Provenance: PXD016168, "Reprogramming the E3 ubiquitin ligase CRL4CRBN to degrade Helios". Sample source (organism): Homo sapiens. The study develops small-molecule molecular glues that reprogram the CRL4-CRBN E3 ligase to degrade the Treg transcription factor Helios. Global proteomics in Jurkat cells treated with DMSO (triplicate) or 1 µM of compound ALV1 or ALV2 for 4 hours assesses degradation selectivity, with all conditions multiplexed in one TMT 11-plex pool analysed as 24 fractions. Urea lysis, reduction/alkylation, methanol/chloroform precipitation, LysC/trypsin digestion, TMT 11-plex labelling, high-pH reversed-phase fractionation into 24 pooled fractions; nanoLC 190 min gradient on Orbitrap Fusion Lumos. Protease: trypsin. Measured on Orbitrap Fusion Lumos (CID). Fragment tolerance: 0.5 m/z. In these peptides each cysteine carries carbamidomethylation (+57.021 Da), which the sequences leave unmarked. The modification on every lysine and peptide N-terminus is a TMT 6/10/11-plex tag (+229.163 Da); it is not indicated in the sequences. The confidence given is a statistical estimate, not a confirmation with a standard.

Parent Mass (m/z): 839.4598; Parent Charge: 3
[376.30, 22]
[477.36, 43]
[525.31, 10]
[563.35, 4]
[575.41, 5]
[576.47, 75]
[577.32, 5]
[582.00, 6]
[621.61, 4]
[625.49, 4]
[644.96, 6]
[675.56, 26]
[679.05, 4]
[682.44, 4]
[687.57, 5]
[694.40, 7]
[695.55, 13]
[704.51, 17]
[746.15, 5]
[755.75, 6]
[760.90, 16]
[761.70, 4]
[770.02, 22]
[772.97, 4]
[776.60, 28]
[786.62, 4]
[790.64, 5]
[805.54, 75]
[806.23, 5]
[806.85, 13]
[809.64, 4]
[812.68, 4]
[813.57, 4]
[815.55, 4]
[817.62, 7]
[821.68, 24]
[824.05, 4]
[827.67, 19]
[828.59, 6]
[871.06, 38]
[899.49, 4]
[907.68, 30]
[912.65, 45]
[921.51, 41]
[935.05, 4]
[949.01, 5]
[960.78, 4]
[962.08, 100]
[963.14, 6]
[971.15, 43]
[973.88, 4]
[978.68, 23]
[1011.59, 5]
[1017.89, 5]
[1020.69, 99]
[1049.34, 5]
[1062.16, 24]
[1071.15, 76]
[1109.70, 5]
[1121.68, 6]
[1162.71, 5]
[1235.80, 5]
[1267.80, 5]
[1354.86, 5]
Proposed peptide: LPHSGEAQLSGTMAMTVVTK
Estimated probability: 0.99
PTMs: only the fixed ones
Formula: C103[13C]8H188N26[15N]2O33S2
Monoisotopic mass: 2515.3544 Da
Error: +1.3 ppm
Share of listed intensity explained: 68%
Bond coverage: 11 of 19
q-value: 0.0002
Protein: Phosphofurin acidic cluster sorting protein 1 (PACS1, Q6VY07)
Protein positions: 861-880
Ion assignments:
  376.30 y1
  477.36 y2
  576.47 y3
  675.56 y4
  776.60 y5
  907.68 y6
  978.68 y7
  1109.70 y8
  1267.80 y10
  1354.86 y11
  525.31 b8^2
  1162.71 b9
  582.00 b9^2
  704.51 b12^2
  770.02 b13^2
  805.54 b14^2
  871.06 b15^2
  1020.69 b18^2
  1071.15 b19^2
  644.96 b11-H2O^2
  695.55 b12-H2O^2
  760.90 b13-H2O^2
  912.65 b16-H2O^2
  1062.16 b19-H2O^2
  921.51 b16^2 or b7